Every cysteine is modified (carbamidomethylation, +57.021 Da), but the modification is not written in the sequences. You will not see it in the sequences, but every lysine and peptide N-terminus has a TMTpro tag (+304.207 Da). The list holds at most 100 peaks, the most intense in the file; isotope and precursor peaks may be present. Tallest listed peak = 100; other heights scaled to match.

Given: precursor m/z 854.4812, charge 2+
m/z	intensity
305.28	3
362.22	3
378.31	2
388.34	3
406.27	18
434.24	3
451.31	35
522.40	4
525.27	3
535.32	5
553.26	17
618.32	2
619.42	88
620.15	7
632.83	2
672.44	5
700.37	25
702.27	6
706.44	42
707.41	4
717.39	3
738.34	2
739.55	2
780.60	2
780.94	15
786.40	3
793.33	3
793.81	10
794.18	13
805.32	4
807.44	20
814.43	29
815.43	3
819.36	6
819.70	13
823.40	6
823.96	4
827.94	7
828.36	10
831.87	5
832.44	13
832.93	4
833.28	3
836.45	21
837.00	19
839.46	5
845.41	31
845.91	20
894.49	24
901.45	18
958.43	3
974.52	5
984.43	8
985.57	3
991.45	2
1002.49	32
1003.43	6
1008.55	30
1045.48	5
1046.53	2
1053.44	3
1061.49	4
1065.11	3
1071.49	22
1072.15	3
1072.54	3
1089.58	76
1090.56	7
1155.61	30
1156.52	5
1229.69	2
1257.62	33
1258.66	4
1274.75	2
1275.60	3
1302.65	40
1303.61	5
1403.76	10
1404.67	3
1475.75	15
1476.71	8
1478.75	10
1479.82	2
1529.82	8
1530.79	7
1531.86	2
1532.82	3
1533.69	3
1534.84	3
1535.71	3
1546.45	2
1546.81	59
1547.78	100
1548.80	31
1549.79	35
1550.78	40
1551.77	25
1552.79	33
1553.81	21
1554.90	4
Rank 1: TFFNSTSPAK
Estimated probability: 0.99
PTMs: only the fixed ones
Chemical formula: C66[13C]14H124N14[15N]4O22
Theoretical neutral mass: 1706.9489 Da
Matched intensity: 50%
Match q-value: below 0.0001
Precursor neutral mass: 1706.948 Da
Order not shown by the fragments: none
Assigned peaks:
| m/z | ion |
|---|---|
| 451.31 | y1 +K |
| 522.40 | y2 +A |
| 619.42 | y3 +P |
| 706.44 | y4 +S |
| 807.44 | y5 +T |
| 894.49 | y6 +S |
| 1008.55 | y7 +N |
| 1155.61 | y8 +F |
| 1302.65 | y9 +F |
| 406.27 | b1 +T |
| 553.26 | b2 +F |
| 700.37 | b3 +F |
| 814.43 | b4 +N |
| 901.45 | b5 +S |
| 1002.49 | b6 +T |
| 1089.58 | b7 +S |
| 1257.62 | b9 +PA |
| 434.24 | y1-NH3 |
| 991.45 | y7-NH3 |
| 535.32 | b2-H2O |
| 984.43 | b6-H2O |
| 1071.49 | b7-H2O |
| 378.31 | a1 |
| 525.27 | a2 |
| 672.44 | a3 |
| 786.40 | a4 |
| 974.52 | a6 |
| 845.41 | precursor-H2O^2 |
| 707.41 | y4 iso1 |
| 815.43 | b4 iso1 |
| 1003.43 | b6 iso1 |
| 1090.56 | b7 iso1 |
| 1156.52 | y8 iso1 |
| 1258.66 | b9 iso1 |
| 1303.61 | y9 iso1 |

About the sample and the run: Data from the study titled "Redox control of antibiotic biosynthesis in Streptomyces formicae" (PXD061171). This sample is of Streptomyces formicae origin. Experimental condition: material: whole-cell biomass; medium: SFM agar; time: 5 days growth. Enzymatic digestion was performed using trypsin. Recorded with CID fragmentation (instrument: Orbitrap Eclipse). Expect fragment mass errors of up to 0.5 m/z.